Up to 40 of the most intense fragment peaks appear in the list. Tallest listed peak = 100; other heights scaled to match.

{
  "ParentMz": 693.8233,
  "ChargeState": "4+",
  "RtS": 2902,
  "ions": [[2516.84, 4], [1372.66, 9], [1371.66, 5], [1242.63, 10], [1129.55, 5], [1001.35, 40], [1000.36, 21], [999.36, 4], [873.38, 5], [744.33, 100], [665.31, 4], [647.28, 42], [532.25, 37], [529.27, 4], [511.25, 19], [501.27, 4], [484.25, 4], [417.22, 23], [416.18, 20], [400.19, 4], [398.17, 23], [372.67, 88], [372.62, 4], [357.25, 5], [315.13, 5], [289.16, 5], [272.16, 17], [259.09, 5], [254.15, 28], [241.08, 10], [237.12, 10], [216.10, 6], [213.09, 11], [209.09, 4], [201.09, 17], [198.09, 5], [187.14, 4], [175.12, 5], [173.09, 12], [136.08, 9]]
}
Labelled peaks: 175.12 = y1+ | 289.16 = y2+ | 417.22 = y3+ | 532.25 = y4+ | 647.28 = y5+ | 744.33 = y6+ | 372.67 = y6++ | 873.38 = y7+ | 201.09 = b2+ | 315.13 = b3+ | 416.18 = b4+ | 400.19 = y3-NH3+ | 398.17 = b4-H2O+ | 511.25 = b5-H2O+ | 173.09 = a2+ | 198.09 = internal NT-H2O | 213.09 = internal PD | 216.10 = internal NT | 241.08 = internal EE-H2O | 259.09 = internal EE | 136.08 = imm Y
Putative peptide: AENTITYSLLMHPDALEEPDDQNR
ID confidence: good, 90%
Modifications: none
Share of listed intensity explained: 71%
Backbone bonds with an ion: 10 of 23
Species: Homo sapiens
Neutral mass: 2771.264 Da

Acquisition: The sample was obtained from Homo sapiens. Fragmentation technique: HCD.